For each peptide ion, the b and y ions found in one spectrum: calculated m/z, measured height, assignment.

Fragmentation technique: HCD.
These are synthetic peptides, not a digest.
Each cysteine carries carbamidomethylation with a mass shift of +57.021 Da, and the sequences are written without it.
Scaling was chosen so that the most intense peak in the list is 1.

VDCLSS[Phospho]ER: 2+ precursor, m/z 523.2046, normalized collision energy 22
```
• 175.119 (I=0.070) [y1]
• 215.103 (I=0.480) [b2]
• 304.162 (I=0.110) [y2]
• 375.133 (I=0.630) [b3]
• 416.157 (I=1.000) [y6^2+]
• 471.160 (I=0.160) [y3]
• 473.670 (I=0.270) [y7^2+]
• 488.217 (I=0.220) [b4]
• 558.192 (I=0.660) [y4]
• 575.249 (I=0.060) [b5]
• 671.276 (I=0.500) [y5]
• 831.307 (I=0.570) [y6]
• 946.334 (I=0.530) [y7]
```

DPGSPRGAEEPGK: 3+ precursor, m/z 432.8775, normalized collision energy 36
```
• 147.113 (I=0.310) [y1]
• 204.134 (I=0.390) [y2]
• 213.087 (I=0.120) [b2]
• 270.108 (I=0.050) [b3]
• 301.187 (I=1.000) [y3]
• 430.230 (I=0.030) [y4]
• 470.746 (I=0.200) [y9^2+]
• 514.262 (I=0.090) [y10^2+]
• 542.773 (I=0.560) [y11^2+]
• 559.272 (I=0.020) [y5]
• 591.299 (I=0.050) [y12^2+]
• 687.331 (I=0.030) [y7]
• 738.353 (I=0.040) [b8]
• 940.485 (I=0.020) [y9]
```

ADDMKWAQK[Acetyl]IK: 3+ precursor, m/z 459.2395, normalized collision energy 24
```
• 147.113 (I=0.050) [y1]
• 187.071 (I=0.230) [b2]
• 260.197 (I=0.030) [y2]
• 302.098 (I=0.060) [b3]
• 430.302 (I=0.080) [y3]
• 472.290 (I=0.170) [y7^2+]
• 537.810 (I=0.310) [y8^2+]
• 558.361 (I=0.090) [y4]
• 595.324 (I=1.000) [y9^2+]
• 629.398 (I=0.140) [y5]
• 652.837 (I=0.820) [y10^2+]
• 747.313 (I=0.020) [b6]
• 815.477 (I=0.200) [y6]
• 818.350 (I=0.010) [b7]
• 943.572 (I=0.020) [y7]
```

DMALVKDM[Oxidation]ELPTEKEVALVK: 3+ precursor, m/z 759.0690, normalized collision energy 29
```
• 147.113 (I=0.955) [y1]
• 246.181 (I=0.250) [y2]
• 247.075 (I=0.364) [b2]
• 318.112 (I=0.705) [b3]
• 431.196 (I=0.409) [b4]
• 525.236 (I=0.091) [b9^2+]
• 530.264 (I=0.182) [b5]
• 557.329 (I=1.000) [y10^2+]
• 613.871 (I=0.250) [y11^2+]
• 773.386 (I=0.091) [b7]
• 809.424 (I=0.205) [y14^2+]
• 873.471 (I=0.614) [y15^2+]
• 915.551 (I=0.114) [y8]
• 923.006 (I=0.386) [y16^2+]
• 979.548 (I=0.295) [y17^2+]
• 1015.066 (I=0.409) [y18^2+]
• 1049.464 (I=0.386) [b9]
• 1065.047 (I=0.159) [b19^2+]
• 1113.651 (I=0.750) [y10]
• 1162.548 (I=0.205) [b10]
```

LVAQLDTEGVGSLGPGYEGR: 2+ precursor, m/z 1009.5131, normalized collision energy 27
```
• 175.119 (I=0.040) [y1]
• 213.160 (I=0.250) [b2]
• 232.140 (I=0.180) [y2]
• 284.197 (I=0.100) [b3]
• 361.183 (I=0.180) [y3]
• 412.255 (I=0.240) [b4]
• 524.246 (I=0.040) [y4]
• 525.340 (I=0.140) [b5]
• 581.268 (I=0.030) [y5]
• 640.366 (I=0.130) [b6]
• 678.321 (I=0.400) [y6]
• 735.342 (I=0.800) [y7]
• 741.414 (I=0.100) [b7]
• 803.889 (I=0.020) [y16^2+]
• 848.426 (I=0.220) [y8]
• 867.918 (I=0.050) [y17^2+]
• 870.457 (I=0.100) [b8]
• 903.437 (I=0.030) [y18^2+]
• 927.478 (I=0.140) [b9]
• 935.458 (I=0.230) [y9]
• 992.480 (I=1.000) [y10]
• 1026.547 (I=0.150) [b10]
• 1083.568 (I=0.050) [b11]
• 1091.548 (I=0.160) [y11]
• 1148.569 (I=0.610) [y12]
• 1170.600 (I=0.050) [b12]
• 1277.612 (I=0.210) [y13]
• 1283.684 (I=0.040) [b13]
• 1340.706 (I=0.050) [b14]
• 1378.660 (I=0.280) [y14]
• 1493.687 (I=0.420) [y15]
• 1606.771 (I=0.230) [y16]
• 1734.829 (I=0.030) [y17]
• 1805.866 (I=0.030) [y18]
```

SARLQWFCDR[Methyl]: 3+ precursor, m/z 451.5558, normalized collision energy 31
```
• 158.092 (I=0.010) [b3^2+]
• 159.076 (I=0.050) [b2]
• 189.135 (I=0.320) [y1]
• 232.600 (I=0.020) [y3^2+]
• 278.664 (I=0.020) [b5^2+]
• 304.162 (I=0.100) [y2]
• 306.134 (I=0.070) [y4^2+]
• 315.178 (I=0.150) [b3]
• 371.703 (I=0.040) [b6^2+]
• 428.262 (I=0.100) [b4]
• 464.192 (I=1.000) [y3]
• 556.320 (I=0.610) [b5]
• 597.795 (I=0.110) [y8^2+]
• 611.261 (I=0.670) [y4]
• 633.314 (I=0.080) [y9^2+]
• 742.399 (I=0.260) [b6]
• 797.340 (I=0.240) [y5]
```

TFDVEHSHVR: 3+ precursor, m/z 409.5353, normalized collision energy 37
```
• 175.119 (I=0.565) [y1]
• 206.127 (I=0.033) [y3^2+]
• 249.123 (I=0.054) [b2]
• 249.643 (I=0.022) [y4^2+]
• 274.187 (I=0.228) [y2]
• 318.172 (I=0.457) [y5^2+]
• 364.150 (I=0.033) [b3]
• 382.694 (I=0.087) [y6^2+]
• 411.246 (I=0.370) [y3]
• 432.228 (I=0.076) [y7^2+]
• 489.741 (I=0.087) [y8^2+]
• 498.278 (I=1.000) [y4]
• 563.275 (I=0.022) [y9^2+]
• 635.337 (I=0.522) [y5]
• 764.380 (I=0.304) [y6]
• 863.448 (I=0.043) [y7]
• 978.475 (I=0.033) [y8]
```

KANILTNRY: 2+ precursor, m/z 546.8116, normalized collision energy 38
```
• 182.081 (I=0.022) [y1]
• 200.139 (I=0.280) [b2]
• 314.182 (I=0.107) [b3]
• 338.182 (I=0.043) [y2]
• 427.266 (I=0.086) [b4]
• 452.225 (I=0.118) [y3]
• 456.275 (I=0.032) [b8^2+]
• 540.350 (I=0.032) [b5]
• 553.273 (I=0.538) [y4]
• 666.357 (I=1.000) [y5]
• 779.441 (I=0.376) [y6]
• 893.484 (I=0.828) [y7]
• 964.521 (I=0.903) [y8]
```

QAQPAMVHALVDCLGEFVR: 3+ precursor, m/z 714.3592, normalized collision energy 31
```
• 175.119 (I=0.190) [y1]
• 200.103 (I=0.430) [b2]
• 274.187 (I=0.040) [y2]
• 304.164 (I=0.050) [y5^2+]
• 328.162 (I=0.340) [b3]
• 360.706 (I=0.060) [y6^2+]
• 421.256 (I=0.230) [y3]
• 440.721 (I=0.020) [y7^2+]
• 467.732 (I=0.080) [b9^2+]
• 547.769 (I=0.030) [y9^2+]
• 550.298 (I=0.080) [y4]
• 607.320 (I=1.000) [y5]
• 708.359 (I=0.800) [y12^2+]
• 720.404 (I=0.420) [y6]
• 757.893 (I=0.070) [y13^2+]
• 823.413 (I=0.080) [y14^2+]
• 858.932 (I=0.090) [y15^2+]
• 863.419 (I=0.030) [b8]
• 880.435 (I=0.430) [y7]
• 907.458 (I=0.830) [y16^2+]
• 971.487 (I=0.020) [y17^2+]
• 995.461 (I=0.660) [y8]
• 1007.006 (I=0.030) [y18^2+]
• 1047.540 (I=0.020) [b10]
• 1094.530 (I=0.550) [y9]
• 1146.609 (I=0.010) [b11]
• 1207.614 (I=0.440) [y10]
• 1278.651 (I=0.480) [y11]
• 1415.710 (I=0.290) [y12]
• 1514.778 (I=0.020) [y13]
• 1645.819 (I=0.020) [y14]
```

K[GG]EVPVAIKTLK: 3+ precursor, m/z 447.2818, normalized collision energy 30
```
• 147.113 (I=0.250) [y1]
• 245.173 (I=0.040) [y4^2+]
• 260.197 (I=0.070) [y2]
• 284.658 (I=0.090) [b4^2+]
• 301.715 (I=0.100) [y5^2+]
• 337.234 (I=0.080) [y6^2+]
• 361.245 (I=0.280) [y3]
• 372.188 (I=0.220) [b2]
• 435.295 (I=0.750) [y8^2+]
• 471.256 (I=0.740) [b3]
• 484.829 (I=0.220) [y9^2+]
• 489.340 (I=0.360) [y4]
• 540.824 (I=0.040) [b9^2+]
• 568.309 (I=0.220) [b4]
• 602.424 (I=0.380) [y5]
• 667.377 (I=0.180) [b5]
• 673.461 (I=1.000) [y6]
• 738.414 (I=0.110) [b6]
• 772.529 (I=0.250) [y7]
• 869.582 (I=0.380) [y8]
```

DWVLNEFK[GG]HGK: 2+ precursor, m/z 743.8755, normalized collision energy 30
```
• 147.113 (I=0.030) [y1]
• 204.134 (I=0.090) [y2]
• 302.114 (I=1.000) [b2]
• 341.193 (I=0.200) [y3]
• 401.182 (I=0.370) [b3]
• 487.246 (I=0.040) [y7^2+]
• 514.266 (I=0.030) [b4]
• 543.788 (I=0.140) [y8^2+]
• 583.331 (I=0.090) [y4]
• 593.322 (I=0.180) [y9^2+]
• 628.309 (I=0.020) [b5]
• 686.362 (I=0.050) [y10^2+]
• 730.399 (I=0.160) [y5]
• 757.352 (I=0.030) [b6]
• 859.442 (I=0.150) [y6]
• 973.485 (I=0.440) [y7]
• 1086.569 (I=0.480) [y8]
• 1146.558 (I=0.010) [b8]
• 1185.637 (I=0.140) [y9]
• 1283.617 (I=0.020) [b9]
```

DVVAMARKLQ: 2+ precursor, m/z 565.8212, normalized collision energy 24
```
• 147.076 (I=0.410) [y1]
• 215.103 (I=0.490) [b2]
• 260.160 (I=0.150) [y2]
• 314.171 (I=0.350) [b3]
• 373.721 (I=0.040) [y6^2+]
• 385.208 (I=0.230) [b4]
• 388.255 (I=0.030) [y3]
• 409.239 (I=0.290) [y7^2+]
• 458.773 (I=1.000) [y8^2+]
• 492.787 (I=0.540) [b9^2+]
• 508.308 (I=0.250) [y9^2+]
• 516.249 (I=0.050) [b5]
• 544.357 (I=0.050) [y4]
• 587.286 (I=0.020) [b6]
• 615.394 (I=0.280) [y5]
• 743.387 (I=0.050) [b7]
• 746.434 (I=0.310) [y6]
• 817.471 (I=0.600) [y7]
• 871.482 (I=0.130) [b8]
• 916.540 (I=0.280) [y8]
• 984.566 (I=0.250) [b9]
```